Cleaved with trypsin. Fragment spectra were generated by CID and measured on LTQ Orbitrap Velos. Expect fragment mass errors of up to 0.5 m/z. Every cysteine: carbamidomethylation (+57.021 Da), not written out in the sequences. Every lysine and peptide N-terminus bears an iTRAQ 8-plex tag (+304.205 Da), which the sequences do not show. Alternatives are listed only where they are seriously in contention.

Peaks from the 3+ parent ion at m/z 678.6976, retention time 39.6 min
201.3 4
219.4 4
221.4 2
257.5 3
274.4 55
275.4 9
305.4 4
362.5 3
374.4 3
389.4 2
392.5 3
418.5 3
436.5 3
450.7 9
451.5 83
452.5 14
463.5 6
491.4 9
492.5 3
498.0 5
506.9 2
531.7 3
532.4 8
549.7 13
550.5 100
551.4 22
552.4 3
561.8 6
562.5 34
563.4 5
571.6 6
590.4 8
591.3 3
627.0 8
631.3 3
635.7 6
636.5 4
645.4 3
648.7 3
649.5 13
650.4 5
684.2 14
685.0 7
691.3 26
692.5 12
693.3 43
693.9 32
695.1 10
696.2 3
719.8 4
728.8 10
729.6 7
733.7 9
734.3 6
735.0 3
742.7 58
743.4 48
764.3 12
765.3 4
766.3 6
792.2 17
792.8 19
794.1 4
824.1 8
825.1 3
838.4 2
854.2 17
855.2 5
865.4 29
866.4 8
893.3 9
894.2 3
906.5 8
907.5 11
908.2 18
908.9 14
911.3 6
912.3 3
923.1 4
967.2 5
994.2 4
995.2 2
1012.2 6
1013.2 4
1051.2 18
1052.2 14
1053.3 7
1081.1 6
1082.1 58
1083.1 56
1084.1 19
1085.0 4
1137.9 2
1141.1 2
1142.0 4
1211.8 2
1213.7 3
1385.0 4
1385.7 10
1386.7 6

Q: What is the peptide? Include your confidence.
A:
1. SAVEYGTEEDVVK [near certain]

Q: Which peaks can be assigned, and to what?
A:
- 392.5: b1
- 451.5: y1
- 452.5: y1 isotope
- 463.5: b2
- 506.9: b7^2
- 550.5: y2
- 551.4: y2 isotope
- 562.5: b3 or y7^2
- 649.5: y3
- 650.4: y3 isotope
- 691.3: b4
- 693.3: b10^2
- 742.7: b11^2
- 764.3: y4
- 765.3: y4 isotope
- 792.8: b12^2
- 1385.7: b10
- 1386.7: b10 isotope

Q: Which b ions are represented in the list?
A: b1, b2, b4, b7, b10, b11 and b12.

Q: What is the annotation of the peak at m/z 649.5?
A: Ion y3 is the peak at m/z 649.5: the last 3 residues (VVK), charge 1+.

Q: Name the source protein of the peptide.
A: Neurobeachin (Nbea, A0A8I6AP41, Rattus norvegicus), residues 2086 to 2098.

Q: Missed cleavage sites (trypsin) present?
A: Missed sites: 0.